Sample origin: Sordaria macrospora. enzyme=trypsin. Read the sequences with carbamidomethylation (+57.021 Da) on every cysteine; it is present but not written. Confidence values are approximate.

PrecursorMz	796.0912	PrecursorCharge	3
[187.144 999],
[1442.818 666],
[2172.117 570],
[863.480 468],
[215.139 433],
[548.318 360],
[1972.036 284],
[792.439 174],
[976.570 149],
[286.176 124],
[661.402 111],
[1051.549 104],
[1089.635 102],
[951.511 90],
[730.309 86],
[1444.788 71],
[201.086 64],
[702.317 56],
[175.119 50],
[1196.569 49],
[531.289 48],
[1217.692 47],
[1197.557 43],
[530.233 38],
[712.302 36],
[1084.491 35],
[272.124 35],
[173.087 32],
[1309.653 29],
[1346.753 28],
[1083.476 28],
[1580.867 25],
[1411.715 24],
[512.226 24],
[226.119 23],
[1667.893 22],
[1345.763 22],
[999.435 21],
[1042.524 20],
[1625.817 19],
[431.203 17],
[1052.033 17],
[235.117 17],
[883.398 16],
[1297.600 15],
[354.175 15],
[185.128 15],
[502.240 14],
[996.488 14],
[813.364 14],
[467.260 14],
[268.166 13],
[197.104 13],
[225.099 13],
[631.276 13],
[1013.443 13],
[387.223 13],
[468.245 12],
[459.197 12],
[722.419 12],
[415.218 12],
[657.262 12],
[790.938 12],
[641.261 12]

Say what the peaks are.
- y1, 175.119
- int(LA), 185.128
- a2, 187.144
- int(SH-CO), 197.104
- int(AE), 201.086
- b2, 215.139
- int(SH), 225.099
- int(PQ), 226.119
- int(HP), 235.117
- b3-H2O, 268.166
- int(AEA), 272.124
- b3, 286.176
- int(PQQ), 354.175
- a4, 387.223
- b4, 415.218
- int(SFSH), 459.197
- int(PQQL), 467.260
- b5-H2O, 468.245
- y4-NH3, 531.289
- y4, 548.318
- y5, 661.402
- y6, 792.439
- y7, 863.480
- y8, 976.570
- y18-NH3++, 1042.524
- y11, 1345.763
- y12, 1442.818
- y17, 1972.036
- y19, 2172.117

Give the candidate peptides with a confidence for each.
TLAEASFSHPQQLIAMLPYLR (confidence 99%)

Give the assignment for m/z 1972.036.
m/z: 1972.036 | Ion: y17 | Description: the last 17 residues (ASFSHPQQLIAMLPYLR), charge 1+

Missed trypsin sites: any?
No site was missed.

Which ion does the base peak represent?
The ion observed at m/z 187.144 is a2. It represents the first 2 residues (TL), charge 1+, minus CO.